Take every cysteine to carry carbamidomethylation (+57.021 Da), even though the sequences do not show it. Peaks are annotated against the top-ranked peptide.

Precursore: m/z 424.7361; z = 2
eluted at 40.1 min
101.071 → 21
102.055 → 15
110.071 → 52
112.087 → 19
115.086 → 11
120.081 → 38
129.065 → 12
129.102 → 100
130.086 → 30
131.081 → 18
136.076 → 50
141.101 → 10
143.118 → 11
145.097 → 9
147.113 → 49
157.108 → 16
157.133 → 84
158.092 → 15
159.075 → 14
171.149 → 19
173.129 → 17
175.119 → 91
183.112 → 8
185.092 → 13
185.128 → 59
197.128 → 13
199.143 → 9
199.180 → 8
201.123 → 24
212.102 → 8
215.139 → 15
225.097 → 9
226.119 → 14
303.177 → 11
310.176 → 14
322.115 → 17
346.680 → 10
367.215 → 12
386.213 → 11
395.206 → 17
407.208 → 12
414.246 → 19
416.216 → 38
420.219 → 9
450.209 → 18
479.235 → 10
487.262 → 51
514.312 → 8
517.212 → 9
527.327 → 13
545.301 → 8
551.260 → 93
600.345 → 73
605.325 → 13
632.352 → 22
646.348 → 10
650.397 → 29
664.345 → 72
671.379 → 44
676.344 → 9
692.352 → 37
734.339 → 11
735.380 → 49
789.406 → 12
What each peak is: 175.119: y1 +R, 303.177: y2 +Q, 450.209: y3 +M[Oxidation], 551.260: y4 +T, 664.345: y5 +I, 735.380: y6 +A, 185.128: b2 +LA, 157.108: y1-H2O, 158.092: y1-NH3, 386.213: y3-CH4SO, 487.262: y4-CH4SO, 600.345: y5-CH4SO, 671.379: y6-CH4SO, 157.133: a2, 101.071: imm Q, 112.087: imm R-NH3
Plausible peptides:
1. LAITM[Oxidation]QR (confident)
Mods: oxidation on M5 | Elemental formula: C35H65N11O11S | Matched intensity: 44% | Bonds covered: 6 of 6 | Stretches of unproven order: none

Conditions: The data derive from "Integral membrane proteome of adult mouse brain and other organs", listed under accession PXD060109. The biological material was derived from Mus musculus. Sample conditions: genotype: wild type; material: lung; extract: integral membrane fraction (carbonate-extracted); time: adult. The protease here was trypsin.